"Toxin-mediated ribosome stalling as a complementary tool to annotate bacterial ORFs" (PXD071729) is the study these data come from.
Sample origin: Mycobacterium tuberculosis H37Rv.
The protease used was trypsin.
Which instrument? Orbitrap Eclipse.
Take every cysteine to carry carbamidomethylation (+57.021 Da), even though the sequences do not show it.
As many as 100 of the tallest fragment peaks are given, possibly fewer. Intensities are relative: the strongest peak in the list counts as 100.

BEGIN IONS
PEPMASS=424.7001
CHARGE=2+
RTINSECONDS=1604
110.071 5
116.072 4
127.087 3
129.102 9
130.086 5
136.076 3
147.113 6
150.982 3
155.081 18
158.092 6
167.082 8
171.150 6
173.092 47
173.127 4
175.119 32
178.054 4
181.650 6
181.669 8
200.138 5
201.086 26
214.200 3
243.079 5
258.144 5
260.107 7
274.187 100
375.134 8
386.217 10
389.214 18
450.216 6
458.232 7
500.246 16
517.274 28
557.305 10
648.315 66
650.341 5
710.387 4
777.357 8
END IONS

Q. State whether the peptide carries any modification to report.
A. The answer is no.

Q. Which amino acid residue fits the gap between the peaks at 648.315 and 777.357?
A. The gap is 129.042, which matches glutamate (E), residue mass 129.043.

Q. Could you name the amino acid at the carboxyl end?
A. Arginine [R].

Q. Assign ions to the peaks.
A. 175.119 is y1+ | 274.187 is y2+ | 389.214 is y3+ | 517.274 is y4+ | 648.315 is y5+ | 777.357 is y6+ | 201.086 is b2+ | 158.092 is y1-NH3+ | 500.246 is y4-NH3+ | 173.092 is a2+ | 260.107 is internal-MQ | 375.134 is internal-MQD

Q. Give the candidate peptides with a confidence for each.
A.
* AEMQDVR - firm

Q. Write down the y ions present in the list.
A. y1, y2, y3, y4, y5 and y6.